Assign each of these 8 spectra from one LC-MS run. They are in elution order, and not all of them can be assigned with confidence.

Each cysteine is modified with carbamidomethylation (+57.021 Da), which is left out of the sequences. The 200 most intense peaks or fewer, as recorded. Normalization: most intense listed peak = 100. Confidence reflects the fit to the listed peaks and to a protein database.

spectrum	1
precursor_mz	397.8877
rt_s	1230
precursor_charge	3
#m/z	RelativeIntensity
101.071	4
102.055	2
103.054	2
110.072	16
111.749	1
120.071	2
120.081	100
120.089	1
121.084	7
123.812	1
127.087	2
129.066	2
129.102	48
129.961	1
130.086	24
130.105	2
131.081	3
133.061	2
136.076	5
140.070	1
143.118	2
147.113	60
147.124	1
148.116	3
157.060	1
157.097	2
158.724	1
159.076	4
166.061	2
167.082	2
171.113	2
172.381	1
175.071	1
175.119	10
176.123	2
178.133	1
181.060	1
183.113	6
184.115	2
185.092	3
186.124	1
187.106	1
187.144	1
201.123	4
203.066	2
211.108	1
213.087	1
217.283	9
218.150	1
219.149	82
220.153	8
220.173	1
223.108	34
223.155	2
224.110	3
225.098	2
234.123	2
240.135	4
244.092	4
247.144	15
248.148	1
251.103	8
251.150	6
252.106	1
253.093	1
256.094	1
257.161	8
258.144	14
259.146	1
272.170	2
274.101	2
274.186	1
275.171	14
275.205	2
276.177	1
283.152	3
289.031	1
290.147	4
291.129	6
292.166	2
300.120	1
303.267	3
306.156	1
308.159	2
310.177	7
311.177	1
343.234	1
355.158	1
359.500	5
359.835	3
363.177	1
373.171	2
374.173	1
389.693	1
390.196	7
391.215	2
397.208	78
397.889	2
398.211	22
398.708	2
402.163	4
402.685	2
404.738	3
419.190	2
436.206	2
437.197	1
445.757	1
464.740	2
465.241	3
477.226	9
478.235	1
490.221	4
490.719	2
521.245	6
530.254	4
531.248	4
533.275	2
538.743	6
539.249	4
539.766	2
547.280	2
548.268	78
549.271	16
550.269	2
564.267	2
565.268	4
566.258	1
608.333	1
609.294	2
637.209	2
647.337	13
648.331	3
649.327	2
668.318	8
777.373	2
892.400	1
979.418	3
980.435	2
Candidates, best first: unknown
Precursor neutral mass: 1190.641 Da

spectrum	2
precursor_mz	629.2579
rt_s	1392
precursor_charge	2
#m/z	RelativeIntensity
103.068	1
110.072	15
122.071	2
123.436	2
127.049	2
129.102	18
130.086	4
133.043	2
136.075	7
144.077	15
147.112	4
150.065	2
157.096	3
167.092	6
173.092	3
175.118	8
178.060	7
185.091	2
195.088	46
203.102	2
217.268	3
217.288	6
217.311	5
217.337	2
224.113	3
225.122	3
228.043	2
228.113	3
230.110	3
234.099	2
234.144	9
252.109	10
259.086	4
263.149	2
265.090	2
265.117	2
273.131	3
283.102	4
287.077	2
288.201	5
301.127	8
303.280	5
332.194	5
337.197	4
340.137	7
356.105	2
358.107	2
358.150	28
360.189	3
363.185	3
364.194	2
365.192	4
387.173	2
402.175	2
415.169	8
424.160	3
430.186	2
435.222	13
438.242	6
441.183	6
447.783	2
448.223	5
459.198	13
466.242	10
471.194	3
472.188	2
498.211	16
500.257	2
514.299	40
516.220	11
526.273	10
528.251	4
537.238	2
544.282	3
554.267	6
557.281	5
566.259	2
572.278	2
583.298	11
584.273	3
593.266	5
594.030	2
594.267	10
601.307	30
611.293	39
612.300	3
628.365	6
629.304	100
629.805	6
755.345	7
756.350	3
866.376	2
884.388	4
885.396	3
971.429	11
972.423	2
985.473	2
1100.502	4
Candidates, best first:
1) DCIM[Oxidation]HGYMSK	90%
Mods: oxidation on M4
Theoretical neutral mass: 1256.4988 Da
Precursor mass error: +1.9 ppm
Source protein: Beta-adrenergic receptor kinase 1 (GRK2, P25098)
Protein positions: 558-567
Precursor neutral mass: 1256.501 Da
Fragment matches: 110.072 is H immonium, 129.102 is y1-H2O, 130.086 is y1-NH3, 133.043 is C(cam) immonium, 136.075 is Y immonium, 147.112 is y1, 234.144 is y2, 365.192 is y3, 472.188 is b4-CH4SO, 528.251 is y4

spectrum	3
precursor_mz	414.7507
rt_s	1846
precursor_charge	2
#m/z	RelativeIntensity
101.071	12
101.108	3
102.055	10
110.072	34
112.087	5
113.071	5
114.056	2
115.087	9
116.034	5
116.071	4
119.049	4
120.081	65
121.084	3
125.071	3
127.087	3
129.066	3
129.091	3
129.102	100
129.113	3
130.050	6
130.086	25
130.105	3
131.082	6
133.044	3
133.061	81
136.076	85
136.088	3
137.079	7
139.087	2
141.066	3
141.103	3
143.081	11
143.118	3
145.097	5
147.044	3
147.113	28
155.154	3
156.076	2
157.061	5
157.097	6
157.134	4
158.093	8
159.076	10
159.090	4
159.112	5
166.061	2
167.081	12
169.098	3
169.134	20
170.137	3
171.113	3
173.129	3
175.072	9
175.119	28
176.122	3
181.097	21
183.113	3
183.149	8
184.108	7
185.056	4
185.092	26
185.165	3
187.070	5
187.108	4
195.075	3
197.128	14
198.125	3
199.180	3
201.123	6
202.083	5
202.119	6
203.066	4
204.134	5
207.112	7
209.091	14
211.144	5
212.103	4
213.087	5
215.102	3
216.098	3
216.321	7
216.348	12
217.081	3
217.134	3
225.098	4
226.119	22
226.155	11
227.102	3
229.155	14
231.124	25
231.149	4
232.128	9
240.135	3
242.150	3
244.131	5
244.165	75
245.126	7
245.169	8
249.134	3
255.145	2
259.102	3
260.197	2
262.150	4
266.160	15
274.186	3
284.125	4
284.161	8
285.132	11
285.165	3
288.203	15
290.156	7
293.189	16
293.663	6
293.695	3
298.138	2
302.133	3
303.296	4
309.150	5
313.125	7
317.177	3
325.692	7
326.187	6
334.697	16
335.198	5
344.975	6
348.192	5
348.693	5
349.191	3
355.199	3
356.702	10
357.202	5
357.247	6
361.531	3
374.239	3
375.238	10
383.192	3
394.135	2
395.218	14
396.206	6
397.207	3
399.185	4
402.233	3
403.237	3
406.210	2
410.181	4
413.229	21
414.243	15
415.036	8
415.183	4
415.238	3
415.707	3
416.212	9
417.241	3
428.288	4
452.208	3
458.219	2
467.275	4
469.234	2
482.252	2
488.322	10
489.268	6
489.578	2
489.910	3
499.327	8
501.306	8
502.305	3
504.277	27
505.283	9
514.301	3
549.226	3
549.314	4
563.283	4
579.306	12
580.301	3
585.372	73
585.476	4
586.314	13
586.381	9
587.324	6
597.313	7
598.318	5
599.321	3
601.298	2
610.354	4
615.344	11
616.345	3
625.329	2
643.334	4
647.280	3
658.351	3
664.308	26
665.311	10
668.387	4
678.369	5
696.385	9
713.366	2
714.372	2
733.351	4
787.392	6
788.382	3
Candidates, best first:
1) DKPLISR	80%
Precursor neutral mass: 827.487 Da
Fragment matches: 101.108 is K immonium, 112.087 is R-NH3 immonium, 129.113 is R immonium, 158.093 is y1-NH3, 175.119 is y1, 176.122 is y1 M+1, 226.119 is b2-H2O, 227.102 is b2-NH3, 244.131 is b2, 245.126 is y2-NH3, 262.150 is y2, 293.189 is y5^2+, 375.238 is y3, 488.322 is y4, 585.372 is y5

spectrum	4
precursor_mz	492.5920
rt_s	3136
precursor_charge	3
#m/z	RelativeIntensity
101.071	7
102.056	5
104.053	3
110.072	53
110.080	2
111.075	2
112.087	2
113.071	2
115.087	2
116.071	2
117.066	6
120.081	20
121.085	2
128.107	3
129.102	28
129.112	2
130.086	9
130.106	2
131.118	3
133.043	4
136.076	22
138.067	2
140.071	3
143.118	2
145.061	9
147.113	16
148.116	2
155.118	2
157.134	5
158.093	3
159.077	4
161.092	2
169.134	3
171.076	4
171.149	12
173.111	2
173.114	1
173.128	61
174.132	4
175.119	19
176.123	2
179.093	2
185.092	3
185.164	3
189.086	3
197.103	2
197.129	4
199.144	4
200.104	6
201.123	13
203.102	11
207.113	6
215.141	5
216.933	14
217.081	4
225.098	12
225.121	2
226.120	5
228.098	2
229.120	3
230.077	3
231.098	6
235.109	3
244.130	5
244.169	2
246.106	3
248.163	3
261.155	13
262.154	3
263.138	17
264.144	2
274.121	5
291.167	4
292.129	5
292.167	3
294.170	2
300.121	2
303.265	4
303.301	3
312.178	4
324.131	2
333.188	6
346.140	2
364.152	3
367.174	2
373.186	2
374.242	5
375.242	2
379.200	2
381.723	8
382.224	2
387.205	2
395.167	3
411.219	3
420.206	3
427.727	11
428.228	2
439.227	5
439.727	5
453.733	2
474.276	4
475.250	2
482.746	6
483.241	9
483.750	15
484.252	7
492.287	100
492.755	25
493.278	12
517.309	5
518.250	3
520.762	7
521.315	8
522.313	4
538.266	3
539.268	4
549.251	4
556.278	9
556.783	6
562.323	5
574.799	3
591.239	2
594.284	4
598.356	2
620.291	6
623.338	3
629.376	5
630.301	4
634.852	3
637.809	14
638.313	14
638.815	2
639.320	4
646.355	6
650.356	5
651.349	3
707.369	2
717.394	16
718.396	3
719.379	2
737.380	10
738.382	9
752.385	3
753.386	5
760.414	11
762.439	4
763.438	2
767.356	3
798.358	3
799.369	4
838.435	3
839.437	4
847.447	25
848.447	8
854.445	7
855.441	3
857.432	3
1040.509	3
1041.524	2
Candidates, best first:
1) VVELETQDHIHR	55%
Precursor neutral mass: 1474.754 Da
Fragment matches: 101.071 is Q immonium, 102.056 is E immonium, 110.072 is H immonium, 111.075 is H immonium M+1, 112.087 is R-NH3 immonium, 129.112 is R immonium, 158.093 is y1-NH3, 171.149 is a2, 175.119 is y1, 176.123 is y1 M+1, 199.144 is b2, 312.178 is y2, 453.733 is y7^2+, 518.250 is y8^2+, 562.323 is y4, 574.799 is y9^2+, 630.301 is y10-H2O^2+, 738.382 is prec^2+

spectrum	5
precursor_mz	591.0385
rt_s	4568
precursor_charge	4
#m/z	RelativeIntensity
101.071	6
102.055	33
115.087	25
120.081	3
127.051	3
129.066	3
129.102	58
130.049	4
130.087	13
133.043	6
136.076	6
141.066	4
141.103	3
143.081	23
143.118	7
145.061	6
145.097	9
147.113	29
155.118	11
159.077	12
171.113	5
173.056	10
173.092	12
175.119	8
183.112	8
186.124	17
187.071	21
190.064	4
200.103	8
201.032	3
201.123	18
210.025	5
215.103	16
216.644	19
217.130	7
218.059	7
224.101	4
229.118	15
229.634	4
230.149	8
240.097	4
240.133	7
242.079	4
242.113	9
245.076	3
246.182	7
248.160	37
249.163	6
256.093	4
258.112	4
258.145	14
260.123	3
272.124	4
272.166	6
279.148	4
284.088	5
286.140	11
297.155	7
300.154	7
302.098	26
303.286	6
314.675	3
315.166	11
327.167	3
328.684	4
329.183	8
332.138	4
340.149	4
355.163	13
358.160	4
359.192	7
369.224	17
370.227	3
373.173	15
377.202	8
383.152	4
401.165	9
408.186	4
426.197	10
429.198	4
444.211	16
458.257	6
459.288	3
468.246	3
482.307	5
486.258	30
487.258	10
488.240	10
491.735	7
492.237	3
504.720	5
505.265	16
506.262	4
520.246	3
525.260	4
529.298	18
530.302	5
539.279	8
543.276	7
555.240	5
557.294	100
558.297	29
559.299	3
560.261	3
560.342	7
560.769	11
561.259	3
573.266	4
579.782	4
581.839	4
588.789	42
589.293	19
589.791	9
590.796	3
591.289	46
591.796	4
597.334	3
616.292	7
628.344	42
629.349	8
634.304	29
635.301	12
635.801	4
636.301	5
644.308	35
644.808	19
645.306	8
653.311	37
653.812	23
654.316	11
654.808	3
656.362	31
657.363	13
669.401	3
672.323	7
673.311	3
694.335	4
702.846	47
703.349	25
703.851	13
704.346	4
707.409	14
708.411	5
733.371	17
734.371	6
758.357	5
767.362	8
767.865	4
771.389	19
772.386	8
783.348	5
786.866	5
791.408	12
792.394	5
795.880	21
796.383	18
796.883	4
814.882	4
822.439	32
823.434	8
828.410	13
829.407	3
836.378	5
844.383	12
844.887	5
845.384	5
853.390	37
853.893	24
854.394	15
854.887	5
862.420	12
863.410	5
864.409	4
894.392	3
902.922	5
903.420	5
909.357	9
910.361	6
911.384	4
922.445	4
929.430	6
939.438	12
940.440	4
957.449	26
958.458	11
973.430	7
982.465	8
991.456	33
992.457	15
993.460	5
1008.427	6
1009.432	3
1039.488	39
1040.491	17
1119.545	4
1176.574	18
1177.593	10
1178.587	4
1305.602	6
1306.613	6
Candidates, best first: unidentified
Precursor neutral mass: 2360.125 Da

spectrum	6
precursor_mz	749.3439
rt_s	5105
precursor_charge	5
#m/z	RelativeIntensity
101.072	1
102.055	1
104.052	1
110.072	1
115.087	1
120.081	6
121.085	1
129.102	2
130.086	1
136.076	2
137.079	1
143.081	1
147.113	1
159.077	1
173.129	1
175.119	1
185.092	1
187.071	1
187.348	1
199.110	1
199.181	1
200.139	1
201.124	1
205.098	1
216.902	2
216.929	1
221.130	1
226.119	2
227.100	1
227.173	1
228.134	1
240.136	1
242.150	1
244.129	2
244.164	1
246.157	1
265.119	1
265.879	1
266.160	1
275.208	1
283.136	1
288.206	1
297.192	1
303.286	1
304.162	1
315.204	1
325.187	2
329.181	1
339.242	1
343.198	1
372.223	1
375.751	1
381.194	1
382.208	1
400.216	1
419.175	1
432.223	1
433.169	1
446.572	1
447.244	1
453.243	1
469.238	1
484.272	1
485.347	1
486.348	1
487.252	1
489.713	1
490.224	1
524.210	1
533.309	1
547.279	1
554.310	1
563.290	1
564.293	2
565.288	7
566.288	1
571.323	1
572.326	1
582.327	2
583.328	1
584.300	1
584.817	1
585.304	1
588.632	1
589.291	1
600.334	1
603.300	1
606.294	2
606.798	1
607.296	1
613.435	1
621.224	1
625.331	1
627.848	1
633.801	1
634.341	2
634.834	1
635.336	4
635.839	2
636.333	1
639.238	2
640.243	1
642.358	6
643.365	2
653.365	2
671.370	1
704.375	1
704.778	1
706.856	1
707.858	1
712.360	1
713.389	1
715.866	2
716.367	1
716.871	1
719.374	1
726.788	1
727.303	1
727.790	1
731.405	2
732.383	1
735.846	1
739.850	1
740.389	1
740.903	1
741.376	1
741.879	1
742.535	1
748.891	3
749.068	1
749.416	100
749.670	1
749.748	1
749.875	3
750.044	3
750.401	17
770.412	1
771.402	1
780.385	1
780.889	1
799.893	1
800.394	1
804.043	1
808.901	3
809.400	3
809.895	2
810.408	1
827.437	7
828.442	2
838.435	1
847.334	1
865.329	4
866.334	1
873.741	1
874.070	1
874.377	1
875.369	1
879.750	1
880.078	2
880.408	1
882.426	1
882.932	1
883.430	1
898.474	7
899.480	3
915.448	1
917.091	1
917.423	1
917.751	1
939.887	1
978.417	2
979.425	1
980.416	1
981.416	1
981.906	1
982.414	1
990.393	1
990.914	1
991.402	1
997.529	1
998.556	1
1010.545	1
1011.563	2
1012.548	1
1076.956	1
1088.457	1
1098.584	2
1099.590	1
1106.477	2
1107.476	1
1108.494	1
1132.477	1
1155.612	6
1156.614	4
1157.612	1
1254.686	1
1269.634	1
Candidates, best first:
1) EDAHADPEIQPMKEDDGTFGEYSDAEDHKPLKK	90%
Mods: none
Theoretical neutral mass: 3741.6741 Da
Precursor mass error: +2.4 ppm
Source protein: Neuronal cell adhesion molecule (NRCAM, Q92823)
Protein positions: 1204-1236
Precursor neutral mass: 3741.683 Da
Fragment matches: 101.072 is Q immonium, 102.055 is a1, 104.052 is M immonium, 110.072 is H immonium, 120.081 is F immonium, 121.085 is F immonium M+1, 129.102 is y1-H2O, 130.086 is y1-NH3, 136.076 is Y immonium, 137.079 is Y immonium M+1, 147.113 is y1, 275.208 is y2, 339.242 is internal KPL, 375.751 is y6^2+, 433.169 is b8^2+, 485.347 is y4, 486.348 is y4 M+1, 489.713 is b9^2+, 524.210 is b5, 533.309 is y9^2+, 588.632 is y15^3+, 613.435 is y5, 621.224 is b6-H2O, 625.331 is y11-H2O^2+, 634.341 is y11^2+, 639.238 is b6, 640.243 is b6 M+1, 706.856 is y12-H2O^2+, 715.866 is y12^2+, 716.367 is y12^2+ M+1, 716.871 is y12^2+ M+2, 780.385 is y13^2+, 780.889 is y13^2+ M+1, 799.893 is y14-H2O^2+, 800.394 is y14-NH3^2+, 808.901 is y14^2+, 809.400 is y14^2+ M+1, 809.895 is y14^2+ M+2, 847.334 is b8-H2O, 865.329 is b8, 866.334 is b8 M+1, 879.750 is y23^3+, 880.078 is y23^3+ M+1, 880.408 is y23^3+ M+2, 882.426 is y15^2+, 882.932 is y15^2+ M+1, 883.430 is y15^2+ M+2, 939.887 is b17^2+, 978.417 is b9, 979.425 is b9 M+1, 981.416 is b18-H2O^2+, 1088.457 is b10-H2O, 1106.477 is b10, 1107.476 is b10 M+1

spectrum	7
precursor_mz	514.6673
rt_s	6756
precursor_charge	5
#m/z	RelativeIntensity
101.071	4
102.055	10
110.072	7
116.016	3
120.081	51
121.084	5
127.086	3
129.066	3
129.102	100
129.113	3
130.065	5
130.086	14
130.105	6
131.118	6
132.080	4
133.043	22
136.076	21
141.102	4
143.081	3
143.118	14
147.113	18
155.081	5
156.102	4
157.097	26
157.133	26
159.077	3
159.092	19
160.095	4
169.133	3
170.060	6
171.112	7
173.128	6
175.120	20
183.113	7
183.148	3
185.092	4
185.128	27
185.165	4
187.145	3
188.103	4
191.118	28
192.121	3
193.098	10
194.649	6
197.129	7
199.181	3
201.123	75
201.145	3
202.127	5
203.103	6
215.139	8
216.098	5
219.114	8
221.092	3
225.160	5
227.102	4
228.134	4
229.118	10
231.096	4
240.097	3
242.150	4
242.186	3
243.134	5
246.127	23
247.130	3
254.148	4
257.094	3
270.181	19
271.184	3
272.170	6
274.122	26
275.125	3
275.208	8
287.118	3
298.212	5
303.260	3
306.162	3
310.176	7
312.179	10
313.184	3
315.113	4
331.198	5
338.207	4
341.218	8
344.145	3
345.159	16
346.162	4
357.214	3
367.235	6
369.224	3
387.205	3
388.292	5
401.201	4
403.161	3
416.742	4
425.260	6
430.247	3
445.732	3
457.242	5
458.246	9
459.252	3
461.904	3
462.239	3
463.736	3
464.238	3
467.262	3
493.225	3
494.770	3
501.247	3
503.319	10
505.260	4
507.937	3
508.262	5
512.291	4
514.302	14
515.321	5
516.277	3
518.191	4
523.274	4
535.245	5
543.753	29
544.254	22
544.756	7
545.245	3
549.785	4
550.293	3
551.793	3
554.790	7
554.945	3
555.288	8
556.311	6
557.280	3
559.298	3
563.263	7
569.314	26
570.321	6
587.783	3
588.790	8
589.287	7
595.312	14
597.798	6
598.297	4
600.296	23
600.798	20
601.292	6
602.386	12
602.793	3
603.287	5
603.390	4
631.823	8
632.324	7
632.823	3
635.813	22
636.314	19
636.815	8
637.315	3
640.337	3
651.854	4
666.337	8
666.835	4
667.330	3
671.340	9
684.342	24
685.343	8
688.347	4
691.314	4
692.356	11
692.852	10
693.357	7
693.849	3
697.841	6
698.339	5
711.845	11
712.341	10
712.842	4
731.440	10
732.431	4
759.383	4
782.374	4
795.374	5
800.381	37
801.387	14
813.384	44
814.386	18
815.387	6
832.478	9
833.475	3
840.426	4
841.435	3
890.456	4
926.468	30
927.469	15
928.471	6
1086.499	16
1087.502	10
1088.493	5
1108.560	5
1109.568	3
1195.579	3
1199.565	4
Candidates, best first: not identified
Precursor neutral mass: 2568.300 Da
Some peaks fit a peptide that may have been co-isolated: GVIALCIEDGSIHR (3+, m/z 513.94): 157.097 is b2, 175.120 is y1, 270.181 is b3, 312.179 is y2, 341.218 is b4, 425.260 is y3, 512.291 is y4, 569.314 is y5, 684.342 is y6, 813.384 is y7, 926.468 is y8, 1086.499 is y9

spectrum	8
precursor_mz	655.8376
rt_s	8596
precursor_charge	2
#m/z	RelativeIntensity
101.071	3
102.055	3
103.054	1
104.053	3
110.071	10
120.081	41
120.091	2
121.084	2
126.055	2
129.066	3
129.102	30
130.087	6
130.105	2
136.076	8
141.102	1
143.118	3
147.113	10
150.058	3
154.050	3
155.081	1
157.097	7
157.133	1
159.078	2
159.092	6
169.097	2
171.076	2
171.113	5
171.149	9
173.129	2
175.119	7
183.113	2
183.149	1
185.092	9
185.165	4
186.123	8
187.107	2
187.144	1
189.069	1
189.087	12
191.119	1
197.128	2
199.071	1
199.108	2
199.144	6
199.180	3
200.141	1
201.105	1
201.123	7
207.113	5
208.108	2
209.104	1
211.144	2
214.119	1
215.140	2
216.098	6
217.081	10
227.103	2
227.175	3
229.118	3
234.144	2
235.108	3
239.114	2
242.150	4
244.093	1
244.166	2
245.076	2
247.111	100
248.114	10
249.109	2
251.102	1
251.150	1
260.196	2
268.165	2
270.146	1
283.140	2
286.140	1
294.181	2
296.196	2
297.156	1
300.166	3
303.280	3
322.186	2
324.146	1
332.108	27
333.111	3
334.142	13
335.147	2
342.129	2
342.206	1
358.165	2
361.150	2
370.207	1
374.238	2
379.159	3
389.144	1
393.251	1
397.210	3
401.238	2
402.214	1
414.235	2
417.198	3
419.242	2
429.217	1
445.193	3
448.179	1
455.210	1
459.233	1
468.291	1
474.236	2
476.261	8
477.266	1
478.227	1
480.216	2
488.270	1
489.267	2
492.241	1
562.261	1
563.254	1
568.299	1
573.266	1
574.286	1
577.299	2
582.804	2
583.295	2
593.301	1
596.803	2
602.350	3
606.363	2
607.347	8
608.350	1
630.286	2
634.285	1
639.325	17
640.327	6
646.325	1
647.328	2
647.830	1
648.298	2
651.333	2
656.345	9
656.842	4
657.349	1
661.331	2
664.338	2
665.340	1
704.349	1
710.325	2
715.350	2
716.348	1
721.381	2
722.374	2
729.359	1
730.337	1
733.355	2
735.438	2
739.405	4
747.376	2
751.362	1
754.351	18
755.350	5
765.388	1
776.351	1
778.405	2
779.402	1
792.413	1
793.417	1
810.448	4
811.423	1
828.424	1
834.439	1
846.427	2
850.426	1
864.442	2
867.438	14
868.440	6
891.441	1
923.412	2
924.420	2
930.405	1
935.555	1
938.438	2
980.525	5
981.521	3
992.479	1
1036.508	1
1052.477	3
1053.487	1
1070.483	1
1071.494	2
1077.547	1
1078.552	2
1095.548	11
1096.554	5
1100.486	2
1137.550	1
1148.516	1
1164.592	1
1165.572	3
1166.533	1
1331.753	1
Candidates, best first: unknown
Precursor neutral mass: 1309.661 Da
Some peaks fit a peptide that may have been co-isolated: SEDLLDYGPFR (2+, m/z 656.31): 175.119 is y1, 217.081 is b2, 322.186 is y2, 332.108 is b3, 419.242 is y3, 445.193 is b4, 476.261 is y4, 639.325 is y5, 754.351 is y6, 867.438 is y7, 980.525 is y8, 1095.548 is y9

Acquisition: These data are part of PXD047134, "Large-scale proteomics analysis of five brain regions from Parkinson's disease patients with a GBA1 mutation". This one is from Homo sapiens. Non-targeted proteomics of post-mortem brain tissue from Parkinson's disease patients with a GBA1 mutation, idiopathic Parkinson's disease patients and matched controls. The study asks how protein levels and pathways differ between these groups across five brain regions. Sample details: material: brain tissue; clinical group: idiopathic Parkinson's disease. Proteolysis was carried out with trypsin. Mass spectrometer Q Exactive HF, fragmentation HCD.